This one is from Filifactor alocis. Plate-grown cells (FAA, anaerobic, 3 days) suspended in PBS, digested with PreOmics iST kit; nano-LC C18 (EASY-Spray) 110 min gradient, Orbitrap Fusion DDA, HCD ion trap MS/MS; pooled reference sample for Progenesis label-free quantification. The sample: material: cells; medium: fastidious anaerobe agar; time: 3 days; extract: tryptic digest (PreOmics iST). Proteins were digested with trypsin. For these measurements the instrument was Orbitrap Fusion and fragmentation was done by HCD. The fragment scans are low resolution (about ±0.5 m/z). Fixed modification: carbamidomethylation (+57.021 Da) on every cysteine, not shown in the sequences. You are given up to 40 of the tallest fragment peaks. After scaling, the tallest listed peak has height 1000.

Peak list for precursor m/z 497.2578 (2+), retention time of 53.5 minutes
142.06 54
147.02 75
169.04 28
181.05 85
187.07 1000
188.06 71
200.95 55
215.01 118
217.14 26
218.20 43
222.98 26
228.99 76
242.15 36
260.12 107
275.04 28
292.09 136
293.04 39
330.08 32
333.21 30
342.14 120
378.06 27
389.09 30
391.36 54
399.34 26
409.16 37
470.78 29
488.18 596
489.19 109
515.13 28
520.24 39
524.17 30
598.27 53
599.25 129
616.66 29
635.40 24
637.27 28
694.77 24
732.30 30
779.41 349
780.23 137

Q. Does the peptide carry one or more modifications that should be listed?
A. None.

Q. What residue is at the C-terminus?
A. That is lysine (K).

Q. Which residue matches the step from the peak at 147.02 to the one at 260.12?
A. That is a gap of 113.10, so it matches leucine or isoleucine (L/I) (residue mass 113.08).

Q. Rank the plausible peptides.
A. DVYQPMIK [99%]

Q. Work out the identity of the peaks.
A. 187.07 a2 | 779.41 y6 | 780.23 y6 iso1 | 599.25 y5-NH3 | 215.01 b2 | 260.12 y2 | 147.02 y1 | 598.27 y5-H2O | 242.15 y2-H2O | 378.06 b3

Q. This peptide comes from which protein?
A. UDP-N-acetylmuramoyl-tripeptide--D-alanyl-D-alanine ligase (murF, D6GRU8), residues 232 to 239.

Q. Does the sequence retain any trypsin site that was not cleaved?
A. No site was missed.

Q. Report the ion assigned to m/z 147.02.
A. m/z 147.02 is labelled y1, which refers to the last residue (K), charge 1+.